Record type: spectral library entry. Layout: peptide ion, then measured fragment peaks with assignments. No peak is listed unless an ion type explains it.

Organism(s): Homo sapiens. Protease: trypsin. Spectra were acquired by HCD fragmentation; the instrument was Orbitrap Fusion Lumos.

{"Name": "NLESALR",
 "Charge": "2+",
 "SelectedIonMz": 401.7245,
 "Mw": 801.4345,
 "ms2": [[102.056,120,"immonium E"],[158.093,57,"y1-NH3"],[159.077,17,"int. SA"],[175.120,359,"y1"],[185.130,20,"int. AL"],[200.140,999,"a2"],[211.108,81,"b2-NH3"],[215.139,86,"int. LE-CO"],[228.134,176,"b2"],[243.135,56,"int. LE"],[271.177,60,"y2-NH3"],[288.203,88,"y2"],[340.152,17,"b3-NH3"],[357.180,22,"b3"],[359.239,58,"y3"],[446.272,479,"y4"],[557.306,161,"y5-H2O"],[575.315,822,"y5"],[688.396,78,"y6"]]}
Probability correct: 99%